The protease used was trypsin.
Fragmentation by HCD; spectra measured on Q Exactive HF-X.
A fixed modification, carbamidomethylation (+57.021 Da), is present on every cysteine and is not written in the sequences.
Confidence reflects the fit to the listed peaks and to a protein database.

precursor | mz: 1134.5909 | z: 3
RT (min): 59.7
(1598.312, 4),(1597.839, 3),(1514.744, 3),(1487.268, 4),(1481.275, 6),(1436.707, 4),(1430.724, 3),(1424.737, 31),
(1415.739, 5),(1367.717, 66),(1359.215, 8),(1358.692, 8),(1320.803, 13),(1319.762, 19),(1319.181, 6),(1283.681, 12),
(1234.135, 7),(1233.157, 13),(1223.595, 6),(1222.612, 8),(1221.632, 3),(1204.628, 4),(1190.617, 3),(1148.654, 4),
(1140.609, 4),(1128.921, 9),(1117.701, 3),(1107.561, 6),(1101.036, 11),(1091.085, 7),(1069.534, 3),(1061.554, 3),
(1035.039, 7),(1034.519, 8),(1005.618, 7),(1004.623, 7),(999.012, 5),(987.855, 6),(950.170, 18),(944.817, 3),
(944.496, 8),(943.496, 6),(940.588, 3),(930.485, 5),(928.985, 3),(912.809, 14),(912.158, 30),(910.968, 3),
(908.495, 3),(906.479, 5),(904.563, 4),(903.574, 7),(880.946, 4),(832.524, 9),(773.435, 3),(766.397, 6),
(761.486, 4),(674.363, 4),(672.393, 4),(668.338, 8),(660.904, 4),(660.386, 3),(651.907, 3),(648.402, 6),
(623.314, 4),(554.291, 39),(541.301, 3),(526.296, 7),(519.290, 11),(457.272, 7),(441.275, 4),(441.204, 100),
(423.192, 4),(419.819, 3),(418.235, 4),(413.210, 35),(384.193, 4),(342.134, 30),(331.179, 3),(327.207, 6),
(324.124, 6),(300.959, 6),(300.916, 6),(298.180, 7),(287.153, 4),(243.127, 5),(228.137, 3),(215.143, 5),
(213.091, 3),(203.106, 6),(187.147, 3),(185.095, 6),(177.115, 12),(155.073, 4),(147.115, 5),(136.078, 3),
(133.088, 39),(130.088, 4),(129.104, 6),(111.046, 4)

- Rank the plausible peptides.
    [Gln->pyro-Glu]-QTEVINPATGQVIAHVANAGEKETEQAITAAEK [0.99]

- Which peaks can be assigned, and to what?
  y1-H2O at 129.104; y1-NH3 at 130.088; y1 at 147.115; a2 at 185.095; internal-IT-CO at 187.147; b2 at 213.091; internal-IT at 215.143; internal-IN at 228.137; b3-H2O at 324.124; internal-VIN at 327.207; b3 at 342.134; internal-NPAT at 384.193; a4 at 413.210; y4 at 418.235; b4-H2O at 423.192; b4 at 441.204; y5 at 519.290; a5 at 526.296; b5 at 554.291; b6 at 668.338; y17++ at 880.946; y18++ at 930.485; y9-NH3 at 943.496; y9-NH3 isotope at 944.496; y19++ at 999.012; y20++ at 1034.519; y10 at 1061.554; y21++ at 1091.085; prec-NH3+++ at 1128.921; y22++ at 1140.609; y11 at 1190.617; y23++ at 1204.628; b12 at 1221.632; y24++ at 1233.157; y25++ at 1283.681; y26++ at 1319.181; y27-H2O++ at 1358.692; y27-NH3++ at 1359.215; y27++ at 1367.717; y28-H2O++ at 1415.739; y28++ at 1424.737; y13-NH3 at 1430.724; y29++ at 1481.275

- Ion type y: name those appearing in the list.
  y1, y4, y5, y10, y11, y17, y18, y19, y20, y21, y22, y23, y24, y25, y26, y27, y28 and y29.